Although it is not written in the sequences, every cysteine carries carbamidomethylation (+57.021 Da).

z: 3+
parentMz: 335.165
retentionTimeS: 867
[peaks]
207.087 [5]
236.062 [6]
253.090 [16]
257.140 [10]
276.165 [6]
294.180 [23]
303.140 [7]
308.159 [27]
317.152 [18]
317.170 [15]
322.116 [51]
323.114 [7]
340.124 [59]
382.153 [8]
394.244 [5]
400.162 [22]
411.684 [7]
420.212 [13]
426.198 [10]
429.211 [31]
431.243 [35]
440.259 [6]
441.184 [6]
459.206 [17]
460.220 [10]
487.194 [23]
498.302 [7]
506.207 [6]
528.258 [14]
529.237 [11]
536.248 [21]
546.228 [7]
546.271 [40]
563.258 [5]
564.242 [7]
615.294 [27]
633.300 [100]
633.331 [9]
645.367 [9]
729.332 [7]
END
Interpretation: EQLSDHFK
Confidence in the match: 95%
Modifications: none
Molecular formula: C44H66N12O15
Bond coverage: 4 of 7
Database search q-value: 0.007
Organism: Homo sapiens
Precursor neutral mass: 1002.473 Da
Fragment ions: 294.180 -> y2 | 431.243 -> y3 | 546.271 -> y4 | 633.300 -> y5 | 317.152 -> y5^2+ | 528.258 -> y4-18 | 529.237 -> y4-17 | 615.294 -> y5-18 | 429.211 -> y7-17^2+ | 322.116 -> internal SDH-18 | 340.124 -> internal SDH | 400.162 -> internal DHF | 487.194 -> internal SDHF

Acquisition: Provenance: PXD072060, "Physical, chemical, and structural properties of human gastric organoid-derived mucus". The study's record names Homo sapiens and Sus scrofa domesticus. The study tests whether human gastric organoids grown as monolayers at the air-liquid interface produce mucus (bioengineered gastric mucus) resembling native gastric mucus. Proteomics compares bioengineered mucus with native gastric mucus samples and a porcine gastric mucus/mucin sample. The enzyme used for digestion was trypsin. These spectra were measured on Bruker Daltonics timsTOF series.